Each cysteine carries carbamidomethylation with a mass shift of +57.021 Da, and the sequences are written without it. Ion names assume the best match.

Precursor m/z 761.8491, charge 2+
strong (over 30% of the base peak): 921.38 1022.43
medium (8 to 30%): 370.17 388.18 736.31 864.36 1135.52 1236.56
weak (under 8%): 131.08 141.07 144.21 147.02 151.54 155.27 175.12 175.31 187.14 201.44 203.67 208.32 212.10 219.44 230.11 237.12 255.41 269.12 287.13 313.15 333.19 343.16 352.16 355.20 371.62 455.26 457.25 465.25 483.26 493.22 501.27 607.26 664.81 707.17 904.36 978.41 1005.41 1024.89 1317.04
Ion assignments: {"a2": 131.08, "b2-H2O": 141.07, "y1": 175.12, "int(TQ-H2O)": 212.10, "int(TQ)": 230.11, "b3-H2O": 269.12, "b3": 287.13, "y3": 333.19, "b4-H2O": 370.17, "b4": 388.18, "b5-H2O": 483.26, "y4": 493.22, "b5": 501.27, "y5": 607.26, "y6": 736.31, "y7": 864.36, "y8-NH3": 904.36, "y8": 921.38, "y9-NH3": 1005.41, "y9": 1022.43, "y10": 1135.52, "y11": 1236.56}
Interpretation: GTQTITGQENCSAR (0.99)
Precursor error: -0.3 ppm
Matched intensity: 79%
Cleavages seen: 10 of 13
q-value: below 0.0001
Protein's organism: Flavobacterium johnsoniae
Neutral mass: 1521.684 Da
Order taken from the database: G1-Q3, S12-A13

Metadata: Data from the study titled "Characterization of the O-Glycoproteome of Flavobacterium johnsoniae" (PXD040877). The sample material stems from Flavobacterium johnsoniae UW101. Protease for the digest: trypsin. Acquisition instrument: Orbitrap Fusion Lumos.